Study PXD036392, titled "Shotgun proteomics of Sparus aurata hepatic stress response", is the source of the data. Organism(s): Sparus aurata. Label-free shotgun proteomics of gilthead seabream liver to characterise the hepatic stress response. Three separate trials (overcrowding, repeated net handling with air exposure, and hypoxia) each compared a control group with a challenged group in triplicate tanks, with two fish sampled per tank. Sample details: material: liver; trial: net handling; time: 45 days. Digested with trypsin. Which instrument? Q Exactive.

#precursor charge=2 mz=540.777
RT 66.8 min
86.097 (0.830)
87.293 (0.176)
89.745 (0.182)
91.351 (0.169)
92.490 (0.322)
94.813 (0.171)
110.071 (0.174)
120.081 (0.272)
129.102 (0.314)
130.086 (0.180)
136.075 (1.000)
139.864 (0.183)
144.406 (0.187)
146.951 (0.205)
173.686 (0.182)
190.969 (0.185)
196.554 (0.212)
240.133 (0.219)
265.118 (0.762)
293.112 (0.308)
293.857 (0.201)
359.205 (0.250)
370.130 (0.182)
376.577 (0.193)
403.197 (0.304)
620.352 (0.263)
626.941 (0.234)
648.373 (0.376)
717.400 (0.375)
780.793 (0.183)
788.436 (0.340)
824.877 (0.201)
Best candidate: YEAPLFNAR
Assignment confidence: 0.90
PTMs: none | Elemental formula: C50H73N13O14 | Theoretical neutral mass: 1079.5400 Da | Explained intensity: 47% | Bond coverage: 3 of 8 | Protein: NADH-ubiquinone oxidoreductase 75 kDa subunit, mitochondrial (NDUFS1, A0A671UI22) | Residues: 431-439 | Species: Sparus aurata | Neutral mass: 1079.539 Da
Annotated peaks:
- 86.097: imm. L/I
- 120.081: imm. F
- 136.075: imm. Y
- 265.118: a2
- 293.112: b2
- 359.205: y6(2+)
- 620.352: y5
- 717.400: y6
- 788.436: y7